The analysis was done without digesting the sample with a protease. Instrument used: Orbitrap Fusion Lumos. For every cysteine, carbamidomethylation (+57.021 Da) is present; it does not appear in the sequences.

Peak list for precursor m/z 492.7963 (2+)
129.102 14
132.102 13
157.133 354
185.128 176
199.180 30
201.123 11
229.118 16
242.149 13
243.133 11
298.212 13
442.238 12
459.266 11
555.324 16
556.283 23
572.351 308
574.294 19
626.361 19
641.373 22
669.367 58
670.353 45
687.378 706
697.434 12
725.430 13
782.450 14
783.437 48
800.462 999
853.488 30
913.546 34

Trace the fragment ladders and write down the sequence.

The precursor m/z of 492.7963 at charge 2+ translates to a neutral mass of 983.578 Da.

With water plus a proton (19.018) as the starting point, the y ladder from the C-terminus reads:
y1 132.102: +113.084 = L/I
y? 572.351: +440.249 = a stretch of undetermined residues
y? 687.378: +115.027 = D
y? 800.462: +113.084 = L/I
y? 913.546: +113.084 = L/I
Step from the final y ion to the whole peptide (MH+): 71.04 = A

b ions: N-terminus first, starting mass one proton (1.007):
b2 185.128: +184.121 = a gap (could be A + L/I, in either order)
b3 298.212: +113.084 = L/I
b? 626.361: +328.149 = a stretch of undetermined residues
b? 725.430: +99.069 = V
b? 853.488: +128.058 = Q
Mass difference, last b ion to MH+ minus H2O: 113.09 = L/I

Across the two ladders, b 626.361 to the complement of y 572.351: 213.12 = a gap (could be G + R, or N + V, in either order)

Reading, N- to C-terminus: ALLD[213.12 Da]VQL (unresolved stretches are given as masses). L is written for L/I.

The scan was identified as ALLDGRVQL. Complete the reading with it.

- GR: calculated 213.123, observed 213.12
Its calculated mass is 983.576 Da, and the precursor gives 983.578.

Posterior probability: 99%
Fragment ions:
* 132.102 = y1
* 572.351 = y5
* 687.378 = y6
* 800.462 = y7
* 913.546 = y8
* 185.128 = b2
* 298.212 = b3
* 626.361 = b6
* 725.430 = b7
* 853.488 = b8
* 242.149 = y2-H2O
* 243.133 = y2-NH3
* 555.324 = y5-NH3
* 669.367 = y6-H2O
* 670.353 = y6-NH3
* 782.450 = y7-H2O
* 783.437 = y7-NH3
* 157.133 = a2
* 697.434 = a7
* 201.123 = int LD-CO
* 229.118 = int LD
* 442.238 = int LDGR